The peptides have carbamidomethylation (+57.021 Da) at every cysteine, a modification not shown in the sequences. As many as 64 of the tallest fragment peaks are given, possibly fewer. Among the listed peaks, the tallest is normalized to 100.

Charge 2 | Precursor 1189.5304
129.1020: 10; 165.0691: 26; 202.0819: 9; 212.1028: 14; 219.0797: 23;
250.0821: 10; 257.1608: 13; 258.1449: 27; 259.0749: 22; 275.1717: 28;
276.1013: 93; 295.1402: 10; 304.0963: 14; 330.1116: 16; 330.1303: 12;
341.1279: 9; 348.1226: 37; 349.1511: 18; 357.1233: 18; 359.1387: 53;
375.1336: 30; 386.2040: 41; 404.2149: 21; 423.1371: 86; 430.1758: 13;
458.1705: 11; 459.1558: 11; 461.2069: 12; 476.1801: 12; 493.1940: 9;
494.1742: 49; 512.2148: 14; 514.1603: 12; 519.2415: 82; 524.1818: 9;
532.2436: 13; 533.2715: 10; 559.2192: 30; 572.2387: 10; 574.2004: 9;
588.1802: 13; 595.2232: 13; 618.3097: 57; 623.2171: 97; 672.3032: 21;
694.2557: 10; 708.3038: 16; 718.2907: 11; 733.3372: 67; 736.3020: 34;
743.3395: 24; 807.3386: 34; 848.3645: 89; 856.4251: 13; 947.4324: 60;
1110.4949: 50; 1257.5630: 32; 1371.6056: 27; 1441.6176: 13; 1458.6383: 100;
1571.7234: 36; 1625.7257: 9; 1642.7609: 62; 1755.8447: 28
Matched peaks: 275.1717 = y2 +QK | 404.2149 = y3 +E | 519.2415 = y4 +D | 618.3097 = y5 +V | 733.3372 = y6 +D | 848.3645 = y7 +D | 947.4324 = y8 +V | 1110.4949 = y9 +Y | 1257.5630 = y10 +F | 1371.6056 = y11 +N | 1458.6383 = y12 +S | 1571.7234 = y13 +I | 1642.7609 = y14 +A | 1755.8447 = y15 +I | 276.1013 = b2 +M[+15.9949]Q | 423.1371 = b3 +M[+15.9949] | 494.1742 = b4 +A | 623.2171 = b5 +E | 736.3020 = b6 +I | 807.3386 = b7 +A | 129.1020 = y1-H2O | 257.1608 = y2-H2O | 258.1449 = y2-NH3 | 386.2040 = y3-H2O | 1441.6176 = y12-NH3 | 1625.7257 = y14-NH3 | 212.1028 = b2-CH4SO | 259.0749 = b2-NH3 | 359.1387 = b3-CH4SO | 430.1758 = b4-CH4SO | 559.2192 = b5-CH4SO | 672.3032 = b6-CH4SO | 718.2907 = b6-H2O | 743.3395 = b7-CH4SO | 856.4251 = b8-CH4SO | 595.2232 = a5 | 708.3038 = a6 | 202.0819 = internal-SN | 219.0797 = internal-M[+15.9949]A | 330.1116 = internal-M[+15.9949]AE-H2O | 330.1303 = internal-VDD | 348.1226 = internal-M[+15.9949]AE | 349.1511 = internal-SNF | 461.2069 = internal-M[+15.9949]AEI | 476.1801 = internal-QM[+15.9949]AE | 493.1940 = internal-YVDD | 512.2148 = internal-SNFY
Candidate peptides:
#1 M[+15.9949]QM[+15.9949]AEIAISNFYVDDVDEQK	99%
Modified residues: oxidation on M1 and oxidation on M3
Calculated mass: 2377.0454 Da
Bond coverage: 17 of 19
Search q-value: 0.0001
Order not shown by the fragments: M1-Q2, Q19-K20

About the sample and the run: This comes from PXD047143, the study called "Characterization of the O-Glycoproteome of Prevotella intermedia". Sample organism: Prevotella intermedia ATCC 25611 = DSM 20706. Proteolytic enzyme: trypsin. Instrument for these spectra: Orbitrap Fusion Lumos.